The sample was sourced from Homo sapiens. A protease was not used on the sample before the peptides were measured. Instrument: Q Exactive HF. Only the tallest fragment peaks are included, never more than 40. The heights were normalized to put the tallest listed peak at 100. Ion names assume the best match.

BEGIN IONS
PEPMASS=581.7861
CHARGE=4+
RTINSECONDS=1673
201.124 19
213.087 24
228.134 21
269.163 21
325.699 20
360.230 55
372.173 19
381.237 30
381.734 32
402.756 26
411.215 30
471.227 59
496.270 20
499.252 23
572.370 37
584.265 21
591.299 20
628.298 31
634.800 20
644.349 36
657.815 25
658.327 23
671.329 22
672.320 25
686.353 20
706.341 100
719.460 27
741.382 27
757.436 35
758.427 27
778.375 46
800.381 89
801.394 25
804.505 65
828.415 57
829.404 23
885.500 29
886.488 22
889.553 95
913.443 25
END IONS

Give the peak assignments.
269.163 = y_2 | 499.252 = y_4 | 628.298 = y_5 | 741.382 = y_6 | 828.415 = y_7 | 657.815 = y_11++ | 706.341 = y_12++ | 471.227 = y_12+++ | 228.134 = b_3 | 671.329 = b_7 | 800.381 = b_8 | 913.443 = b_17++ | 591.299 = y_10-H2O++

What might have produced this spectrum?
GAVEGKEELPDENKSLEETLH
Est. probability: 99%

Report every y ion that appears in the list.
y2, y4, y5, y6, y7, y11 and y12.

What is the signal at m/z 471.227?
The annotation at m/z 471.227 is y_12+++, which stands for the last 12 residues (PDENKSLEETLH), charge 3+.